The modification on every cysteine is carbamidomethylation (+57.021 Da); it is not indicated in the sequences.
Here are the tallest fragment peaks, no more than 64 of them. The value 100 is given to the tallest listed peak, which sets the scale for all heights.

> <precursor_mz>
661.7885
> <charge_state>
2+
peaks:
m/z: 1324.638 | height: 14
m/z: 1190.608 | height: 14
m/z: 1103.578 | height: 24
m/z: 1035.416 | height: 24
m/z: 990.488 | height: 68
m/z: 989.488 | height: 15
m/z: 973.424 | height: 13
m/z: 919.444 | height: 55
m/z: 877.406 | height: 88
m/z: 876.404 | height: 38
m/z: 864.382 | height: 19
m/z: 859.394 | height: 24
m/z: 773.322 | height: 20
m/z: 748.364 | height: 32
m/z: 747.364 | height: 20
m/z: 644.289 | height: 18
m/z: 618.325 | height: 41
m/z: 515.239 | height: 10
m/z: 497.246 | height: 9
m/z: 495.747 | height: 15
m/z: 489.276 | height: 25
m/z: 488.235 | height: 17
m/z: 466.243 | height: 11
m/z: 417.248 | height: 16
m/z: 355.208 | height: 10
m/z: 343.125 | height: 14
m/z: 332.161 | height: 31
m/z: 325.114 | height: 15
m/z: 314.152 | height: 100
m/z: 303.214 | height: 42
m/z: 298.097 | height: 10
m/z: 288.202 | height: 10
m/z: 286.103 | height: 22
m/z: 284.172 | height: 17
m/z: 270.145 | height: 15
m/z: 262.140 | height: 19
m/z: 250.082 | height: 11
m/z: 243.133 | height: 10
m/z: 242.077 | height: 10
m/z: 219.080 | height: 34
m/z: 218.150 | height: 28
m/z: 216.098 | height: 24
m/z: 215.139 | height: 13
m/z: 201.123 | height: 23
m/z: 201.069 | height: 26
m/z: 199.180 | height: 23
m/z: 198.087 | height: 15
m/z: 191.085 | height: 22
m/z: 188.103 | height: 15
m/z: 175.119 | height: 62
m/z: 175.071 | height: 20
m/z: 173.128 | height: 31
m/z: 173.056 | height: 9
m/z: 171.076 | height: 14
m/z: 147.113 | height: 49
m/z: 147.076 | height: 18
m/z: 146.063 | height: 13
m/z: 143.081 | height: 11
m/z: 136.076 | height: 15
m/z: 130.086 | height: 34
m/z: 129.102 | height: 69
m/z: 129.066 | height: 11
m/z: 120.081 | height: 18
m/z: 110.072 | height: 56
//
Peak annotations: {"147.113": "y1", "284.172": "y2", "355.208": "y3", "515.239": "y4", "773.322": "y6", "1035.416": "y8", "175.071": "b2", "129.102": "y1-H2O", "130.086": "y1-NH3", "270.145": "b3-H2O", "147.076": "a2", "110.072": "imm H", "120.081": "imm F"}
Best match: SSLDFEECAHK
Posterior probability: 0.99
Mods: only the fixed ones | Formula: C55H83N15O21S | Monoisotopic mass: 1321.5609 Da | Share of listed intensity explained: 22% | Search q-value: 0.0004 | Cleavage: one end was not made by the enzyme

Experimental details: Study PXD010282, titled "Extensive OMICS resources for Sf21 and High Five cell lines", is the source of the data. Species in the dataset: Spodoptera frugiperda and Trichoplusia ni. Conditions of this sample: strain: Sf21; material: cells; extract: tryptic peptides, high pH reversed-phase prefractionated; method: MaxQuant Andromeda peak list, HCD FTMS. The enzyme used for digestion was trypsin. Multiply charged fragments may be listed at their singly charged m/z, since the data were charge-deconvoluted.